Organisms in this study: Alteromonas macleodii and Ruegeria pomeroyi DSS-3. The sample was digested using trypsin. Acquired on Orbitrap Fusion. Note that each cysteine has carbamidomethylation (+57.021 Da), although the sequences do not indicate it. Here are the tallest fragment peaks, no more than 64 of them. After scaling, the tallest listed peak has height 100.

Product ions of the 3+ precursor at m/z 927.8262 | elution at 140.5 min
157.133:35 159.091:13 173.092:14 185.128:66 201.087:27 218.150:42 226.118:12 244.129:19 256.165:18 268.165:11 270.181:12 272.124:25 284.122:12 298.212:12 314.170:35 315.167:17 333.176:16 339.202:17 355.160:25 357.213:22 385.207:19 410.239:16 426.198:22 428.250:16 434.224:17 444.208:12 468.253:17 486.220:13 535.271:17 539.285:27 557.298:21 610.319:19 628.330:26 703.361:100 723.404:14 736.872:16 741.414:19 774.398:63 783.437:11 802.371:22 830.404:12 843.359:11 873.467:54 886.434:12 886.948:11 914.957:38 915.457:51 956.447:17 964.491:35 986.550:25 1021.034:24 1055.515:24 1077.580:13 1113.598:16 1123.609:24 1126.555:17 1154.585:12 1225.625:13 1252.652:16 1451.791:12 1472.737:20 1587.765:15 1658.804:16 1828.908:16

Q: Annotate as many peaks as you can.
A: [(157.133, "a2"), (173.092, "int(AT)"), (185.128, "b2"), (201.087, "int(AE)"), (218.150, "y2"), (226.118, "int(ATA-H2O)"), (244.129, "int(ATA)"), (256.165, "int(AAL)"), (268.165, "int(VAP)"), (270.181, "int(IVG)"), (272.124, "int(AEA)"), (298.212, "int(ALI)"), (314.170, "b3"), (315.167, "y3-H2O"), (333.176, "y3"), (339.202, "int(VAPA)"), (357.213, "a4"), (385.207, "b4"), (434.224, "y4"), (486.220, "int(PATTD)"), (535.271, "y5"), (539.285, "b6-H2O"), (557.298, "b6"), (610.319, "b7-H2O"), (628.330, "b7"), (703.361, "y7"), (723.404, "b8-H2O"), (736.872, "y14++"), (741.414, "b8"), (774.398, "y8"), (873.467, "y9"), (914.957, "y18++"), (915.457, "y18++ M+1"), (964.491, "y19++"), (986.550, "y10"), (1021.034, "y20++"), (1077.580, "y21++"), (1123.609, "y11"), (1252.652, "y12"), (1472.737, "y14"), (1587.765, "y15"), (1658.804, "y16"), (1828.908, "y18")]

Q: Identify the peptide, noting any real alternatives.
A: LAEATAALIVGLADGYEHIVAPATTDAK (prob. 99%)